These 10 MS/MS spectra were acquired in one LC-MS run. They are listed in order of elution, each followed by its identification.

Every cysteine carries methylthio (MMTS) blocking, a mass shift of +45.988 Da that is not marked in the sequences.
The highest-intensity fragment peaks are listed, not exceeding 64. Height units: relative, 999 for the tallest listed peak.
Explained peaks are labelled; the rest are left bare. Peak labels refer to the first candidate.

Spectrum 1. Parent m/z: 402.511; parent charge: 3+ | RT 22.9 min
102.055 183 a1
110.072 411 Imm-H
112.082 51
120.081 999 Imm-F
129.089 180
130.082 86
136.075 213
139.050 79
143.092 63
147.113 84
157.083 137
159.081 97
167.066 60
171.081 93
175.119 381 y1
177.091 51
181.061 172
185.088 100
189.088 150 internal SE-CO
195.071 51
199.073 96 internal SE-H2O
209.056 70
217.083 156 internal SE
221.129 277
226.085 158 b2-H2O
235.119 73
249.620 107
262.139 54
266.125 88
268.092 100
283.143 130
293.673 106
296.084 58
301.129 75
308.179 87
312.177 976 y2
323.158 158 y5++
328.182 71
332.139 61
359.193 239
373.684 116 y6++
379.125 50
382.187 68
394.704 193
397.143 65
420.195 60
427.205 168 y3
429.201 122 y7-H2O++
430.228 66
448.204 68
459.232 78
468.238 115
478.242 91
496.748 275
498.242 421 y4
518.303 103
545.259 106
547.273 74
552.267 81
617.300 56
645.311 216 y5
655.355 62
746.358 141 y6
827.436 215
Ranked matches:
1) ENSETFADHR (0.99)
Theoretical neutral mass: 1204.5109 Da | Protein's organism: Gallus gallus

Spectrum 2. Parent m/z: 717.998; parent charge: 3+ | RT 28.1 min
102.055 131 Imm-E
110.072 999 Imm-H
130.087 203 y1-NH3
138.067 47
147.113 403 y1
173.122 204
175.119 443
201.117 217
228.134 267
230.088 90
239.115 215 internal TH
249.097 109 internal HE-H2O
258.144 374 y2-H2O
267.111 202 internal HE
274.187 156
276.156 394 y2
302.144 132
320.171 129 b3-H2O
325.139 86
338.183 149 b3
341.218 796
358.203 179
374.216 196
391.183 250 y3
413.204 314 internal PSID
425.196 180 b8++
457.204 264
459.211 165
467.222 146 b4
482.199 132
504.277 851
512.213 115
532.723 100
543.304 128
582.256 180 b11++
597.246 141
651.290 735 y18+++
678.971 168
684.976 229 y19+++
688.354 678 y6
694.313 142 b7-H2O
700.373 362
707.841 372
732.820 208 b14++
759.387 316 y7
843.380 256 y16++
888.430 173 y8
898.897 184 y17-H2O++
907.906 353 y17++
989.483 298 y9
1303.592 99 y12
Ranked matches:
1) VTHESSAHEGQTEAPSIDEK (0.99)
Theoretical neutral mass: 2150.9716 Da

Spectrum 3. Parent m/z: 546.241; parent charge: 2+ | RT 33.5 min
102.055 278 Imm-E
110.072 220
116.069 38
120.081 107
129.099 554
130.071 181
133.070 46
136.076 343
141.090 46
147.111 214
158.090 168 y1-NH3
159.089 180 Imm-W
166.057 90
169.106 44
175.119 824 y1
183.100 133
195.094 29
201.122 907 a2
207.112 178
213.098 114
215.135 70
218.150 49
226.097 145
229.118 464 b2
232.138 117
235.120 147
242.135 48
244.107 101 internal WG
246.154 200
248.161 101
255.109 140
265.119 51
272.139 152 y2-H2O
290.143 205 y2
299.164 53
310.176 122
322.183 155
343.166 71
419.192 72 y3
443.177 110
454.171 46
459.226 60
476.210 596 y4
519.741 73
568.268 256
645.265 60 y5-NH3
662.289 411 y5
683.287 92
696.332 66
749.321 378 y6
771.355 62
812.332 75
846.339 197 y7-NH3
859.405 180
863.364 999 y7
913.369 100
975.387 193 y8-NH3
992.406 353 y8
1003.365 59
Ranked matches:
1) VENSWGEDR (0.99)
Theoretical neutral mass: 1090.4680 Da | Protein's organism: Gallus gallus

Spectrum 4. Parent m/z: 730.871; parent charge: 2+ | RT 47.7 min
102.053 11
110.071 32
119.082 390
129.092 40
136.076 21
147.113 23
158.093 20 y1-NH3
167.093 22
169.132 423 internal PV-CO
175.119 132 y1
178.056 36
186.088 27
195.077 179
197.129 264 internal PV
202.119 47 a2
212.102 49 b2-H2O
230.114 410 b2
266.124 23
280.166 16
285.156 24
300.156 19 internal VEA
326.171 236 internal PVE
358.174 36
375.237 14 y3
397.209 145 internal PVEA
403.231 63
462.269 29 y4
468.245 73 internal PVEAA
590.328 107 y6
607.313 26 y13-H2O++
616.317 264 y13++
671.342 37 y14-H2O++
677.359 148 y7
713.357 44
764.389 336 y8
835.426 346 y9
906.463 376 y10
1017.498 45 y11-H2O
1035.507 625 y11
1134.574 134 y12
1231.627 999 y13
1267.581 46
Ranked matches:
1) TQPVEAASSGASSLR (0.99)
Theoretical neutral mass: 1459.7267 Da

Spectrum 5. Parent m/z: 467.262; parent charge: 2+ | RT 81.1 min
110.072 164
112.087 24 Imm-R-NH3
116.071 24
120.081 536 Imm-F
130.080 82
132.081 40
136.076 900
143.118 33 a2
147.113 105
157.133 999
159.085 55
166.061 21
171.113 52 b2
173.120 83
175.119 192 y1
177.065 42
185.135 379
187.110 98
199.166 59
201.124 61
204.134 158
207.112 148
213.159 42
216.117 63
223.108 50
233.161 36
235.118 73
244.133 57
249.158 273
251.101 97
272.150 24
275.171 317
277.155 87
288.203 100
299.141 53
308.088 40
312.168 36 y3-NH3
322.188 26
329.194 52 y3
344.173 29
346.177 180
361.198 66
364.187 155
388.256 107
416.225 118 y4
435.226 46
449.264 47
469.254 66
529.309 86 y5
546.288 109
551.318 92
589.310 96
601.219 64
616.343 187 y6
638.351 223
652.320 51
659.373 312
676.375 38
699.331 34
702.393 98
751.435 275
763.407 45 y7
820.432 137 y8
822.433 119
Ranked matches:
1) LGFSLSPGR (0.99)
Theoretical neutral mass: 932.5080 Da | Protein's organism: Gallus gallus

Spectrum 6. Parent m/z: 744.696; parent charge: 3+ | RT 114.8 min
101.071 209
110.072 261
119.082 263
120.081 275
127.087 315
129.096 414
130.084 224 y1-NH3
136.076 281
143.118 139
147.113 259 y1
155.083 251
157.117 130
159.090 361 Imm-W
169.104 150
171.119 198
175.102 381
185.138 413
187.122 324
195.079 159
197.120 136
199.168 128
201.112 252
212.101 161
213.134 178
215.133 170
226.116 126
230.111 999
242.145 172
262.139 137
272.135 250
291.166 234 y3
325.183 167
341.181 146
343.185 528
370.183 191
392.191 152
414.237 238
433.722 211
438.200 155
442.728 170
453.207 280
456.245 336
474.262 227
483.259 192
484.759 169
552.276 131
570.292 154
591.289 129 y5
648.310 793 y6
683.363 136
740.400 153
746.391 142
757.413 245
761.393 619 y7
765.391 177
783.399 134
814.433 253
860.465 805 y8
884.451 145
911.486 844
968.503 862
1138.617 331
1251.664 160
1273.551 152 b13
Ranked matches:
1) AMSALVNANDDNGVVLGNWSGK (0.90)
Theoretical neutral mass: 2231.0641 Da

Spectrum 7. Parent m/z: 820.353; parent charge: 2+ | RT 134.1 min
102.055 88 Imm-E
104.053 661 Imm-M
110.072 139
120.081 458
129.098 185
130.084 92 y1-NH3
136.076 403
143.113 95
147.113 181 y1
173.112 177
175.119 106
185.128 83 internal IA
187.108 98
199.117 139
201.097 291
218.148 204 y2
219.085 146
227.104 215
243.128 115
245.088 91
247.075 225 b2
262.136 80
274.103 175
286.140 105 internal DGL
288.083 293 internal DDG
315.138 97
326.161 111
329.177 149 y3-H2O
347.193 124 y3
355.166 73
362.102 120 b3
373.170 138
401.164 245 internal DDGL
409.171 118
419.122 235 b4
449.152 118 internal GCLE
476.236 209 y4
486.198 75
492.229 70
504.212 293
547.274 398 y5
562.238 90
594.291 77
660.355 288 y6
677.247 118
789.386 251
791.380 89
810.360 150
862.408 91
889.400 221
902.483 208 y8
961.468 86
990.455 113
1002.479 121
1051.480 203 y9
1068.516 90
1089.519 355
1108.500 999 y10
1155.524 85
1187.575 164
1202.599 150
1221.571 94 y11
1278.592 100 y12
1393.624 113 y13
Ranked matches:
1) MDDGLGCLEIAEEAK (0.99)
Theoretical neutral mass: 1638.6939 Da | Protein's organism: Gallus gallus

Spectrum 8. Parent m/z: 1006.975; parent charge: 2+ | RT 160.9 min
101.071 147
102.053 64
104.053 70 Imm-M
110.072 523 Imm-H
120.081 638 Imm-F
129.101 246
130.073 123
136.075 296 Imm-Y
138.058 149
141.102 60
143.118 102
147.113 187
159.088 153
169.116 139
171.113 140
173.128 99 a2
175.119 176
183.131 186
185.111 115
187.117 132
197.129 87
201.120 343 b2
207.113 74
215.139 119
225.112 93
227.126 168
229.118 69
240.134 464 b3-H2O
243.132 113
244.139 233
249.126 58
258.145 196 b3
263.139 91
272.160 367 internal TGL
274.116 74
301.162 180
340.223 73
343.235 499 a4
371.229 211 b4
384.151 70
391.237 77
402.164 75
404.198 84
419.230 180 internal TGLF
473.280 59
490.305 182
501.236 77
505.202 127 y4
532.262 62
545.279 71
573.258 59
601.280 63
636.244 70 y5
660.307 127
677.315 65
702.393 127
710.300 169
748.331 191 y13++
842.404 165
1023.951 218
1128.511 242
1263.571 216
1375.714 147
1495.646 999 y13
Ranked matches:
1) VTGLFPGNYVESIMHYAD (0.90)
Theoretical neutral mass: 2011.9350 Da | Protein's organism: Gallus gallus

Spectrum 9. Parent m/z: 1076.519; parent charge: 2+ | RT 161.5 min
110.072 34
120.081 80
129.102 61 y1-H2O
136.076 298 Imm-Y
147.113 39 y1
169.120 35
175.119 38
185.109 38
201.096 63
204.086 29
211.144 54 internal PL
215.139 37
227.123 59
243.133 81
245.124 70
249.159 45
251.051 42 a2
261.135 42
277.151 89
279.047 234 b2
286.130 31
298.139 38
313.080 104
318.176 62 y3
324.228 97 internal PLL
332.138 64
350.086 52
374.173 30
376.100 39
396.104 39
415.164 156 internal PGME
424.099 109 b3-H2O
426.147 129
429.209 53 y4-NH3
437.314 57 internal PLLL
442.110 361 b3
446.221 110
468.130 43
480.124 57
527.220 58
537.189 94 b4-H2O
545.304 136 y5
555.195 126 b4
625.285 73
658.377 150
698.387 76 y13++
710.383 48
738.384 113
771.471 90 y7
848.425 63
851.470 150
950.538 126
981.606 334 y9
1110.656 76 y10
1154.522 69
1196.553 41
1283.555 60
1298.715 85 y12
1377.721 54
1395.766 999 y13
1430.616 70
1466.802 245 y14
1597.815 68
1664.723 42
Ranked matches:
1) ECYLMAPGMEPLLLVQGNK (0.99)
Theoretical neutral mass: 2151.0237 Da

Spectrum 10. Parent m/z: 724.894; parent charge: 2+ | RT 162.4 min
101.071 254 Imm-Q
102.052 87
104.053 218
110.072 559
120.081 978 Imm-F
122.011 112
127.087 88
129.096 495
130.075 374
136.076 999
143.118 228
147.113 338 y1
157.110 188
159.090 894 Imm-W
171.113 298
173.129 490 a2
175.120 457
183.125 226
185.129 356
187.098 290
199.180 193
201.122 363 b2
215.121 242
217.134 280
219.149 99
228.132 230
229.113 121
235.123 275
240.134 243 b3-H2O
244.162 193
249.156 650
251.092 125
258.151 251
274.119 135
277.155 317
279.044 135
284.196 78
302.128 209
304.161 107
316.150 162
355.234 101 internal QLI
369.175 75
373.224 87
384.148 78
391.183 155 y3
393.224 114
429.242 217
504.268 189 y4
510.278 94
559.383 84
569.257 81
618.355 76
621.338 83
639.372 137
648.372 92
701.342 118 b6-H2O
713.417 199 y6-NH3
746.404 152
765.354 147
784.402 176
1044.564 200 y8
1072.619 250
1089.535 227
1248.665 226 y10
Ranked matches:
1) LSGFWQLILDEK (0.90)
Theoretical neutral mass: 1447.7711 Da | Protein's organism: Gallus gallus

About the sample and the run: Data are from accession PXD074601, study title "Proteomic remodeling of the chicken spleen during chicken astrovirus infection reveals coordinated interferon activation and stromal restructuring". The sample analysed here came from Gallus gallus. Sample details: strain: specific-pathogen-free White Leghorn; material: spleen; time: 4 days post-infection. Proteins were proteolysed with trypsin. Note that the instrument was Q Exactive.